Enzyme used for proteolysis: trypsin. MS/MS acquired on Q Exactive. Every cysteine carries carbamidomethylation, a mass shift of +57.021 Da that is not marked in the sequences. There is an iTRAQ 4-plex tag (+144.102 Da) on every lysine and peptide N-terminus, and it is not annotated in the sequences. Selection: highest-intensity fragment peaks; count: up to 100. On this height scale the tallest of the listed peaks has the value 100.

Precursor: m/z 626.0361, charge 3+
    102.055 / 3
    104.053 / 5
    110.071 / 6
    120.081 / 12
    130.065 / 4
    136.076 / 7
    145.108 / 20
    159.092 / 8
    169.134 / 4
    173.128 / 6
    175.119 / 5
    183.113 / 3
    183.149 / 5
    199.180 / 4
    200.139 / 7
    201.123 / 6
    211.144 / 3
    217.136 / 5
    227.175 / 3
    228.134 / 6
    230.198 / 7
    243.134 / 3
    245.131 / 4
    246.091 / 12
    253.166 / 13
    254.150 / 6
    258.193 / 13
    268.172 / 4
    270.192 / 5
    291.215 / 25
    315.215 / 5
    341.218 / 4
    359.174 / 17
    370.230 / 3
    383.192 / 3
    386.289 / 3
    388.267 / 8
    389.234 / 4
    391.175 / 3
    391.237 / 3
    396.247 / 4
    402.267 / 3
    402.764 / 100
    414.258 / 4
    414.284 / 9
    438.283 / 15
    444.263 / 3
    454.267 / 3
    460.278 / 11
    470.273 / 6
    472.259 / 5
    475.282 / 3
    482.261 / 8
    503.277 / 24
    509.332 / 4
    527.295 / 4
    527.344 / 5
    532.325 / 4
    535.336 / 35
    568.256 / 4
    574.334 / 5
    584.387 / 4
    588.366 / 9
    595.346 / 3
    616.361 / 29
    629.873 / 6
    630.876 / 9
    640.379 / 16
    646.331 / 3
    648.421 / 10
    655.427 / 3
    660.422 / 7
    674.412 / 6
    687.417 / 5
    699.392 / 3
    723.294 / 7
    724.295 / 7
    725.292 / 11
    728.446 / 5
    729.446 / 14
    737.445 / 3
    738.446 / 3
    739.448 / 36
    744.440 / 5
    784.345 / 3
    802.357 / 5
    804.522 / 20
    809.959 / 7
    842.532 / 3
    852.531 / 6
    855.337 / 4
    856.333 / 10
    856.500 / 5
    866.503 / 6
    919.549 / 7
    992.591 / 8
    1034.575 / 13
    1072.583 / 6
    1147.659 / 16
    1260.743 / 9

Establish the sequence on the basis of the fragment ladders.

The precursor sits at m/z 626.0361 with charge 3+, so the neutral mass is 1875.086 Da.

Starting from water plus a proton (19.018), the y series reads from the C-terminus:
y1 291.215: +272.197 = K(+144.10)
y2 438.283: +147.068 = F
y3 535.336: +97.053 = P
y5 804.522: +269.186 = a mass that would fit L/I + R
y6 919.549: +115.027 = D
y7 1034.575: +115.026 = D
y8 1147.659: +113.084 = L/I
y9 1260.743: +113.084 = L/I
Gap between the last y ion and the whole peptide (MH+): 615.35 = a gap, left open

Start at 1.007 (a proton) and follow the b series from the N-terminus:
b1 258.193: +257.186 = L/I with the terminal +144.10
b2 389.234: +131.041 = M
b3 503.277: +114.043 = N
b4 616.361: +113.084 = L/I
b5 729.446: +113.085 = L/I
b6 842.532: +113.086 = L/I
b8 1072.583: +230.051 = maybe D + D

Reading, N- to C-terminus: LMNLLLDD<269.186>PFK (unresolved stretches are given as masses). Mass does not tell L from I, so L stands for either.

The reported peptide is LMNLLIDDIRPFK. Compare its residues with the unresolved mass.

- IR: calculated 269.185, observed 269.186
Total: 1875.090 Da calculated, 1875.086 Da from the precursor.

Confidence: 0.99
Assigned peaks: 291.215 y1, 438.283 y2, 535.336 y3, 268.172 y3++, 804.522 y5, 402.764 y5++, 919.549 y6, 460.278 y6++, 1034.575 y7, 1147.659 y8, 574.334 y8++, 1260.743 y9, 630.876 y9++, 687.417 y10++, 744.440 y11++, 809.959 y12++, 258.193 b1, 389.234 b2, 503.277 b3, 616.361 b4, 729.446 b5, 842.532 b6, 1072.583 b8, 674.412 y4-NH3, 230.198 a1, 475.282 a3, 588.366 a4, 199.180 internal LL-CO, 200.139 internal NL-CO, 227.175 internal LL, 228.134 internal NL, 245.131 internal PF, 246.091 internal MN, 270.192 internal IR, 341.218 internal NLL, 359.174 internal MNL, 472.259 internal MNLL, 104.053 imm M, 120.081 imm F, 145.108 intact tag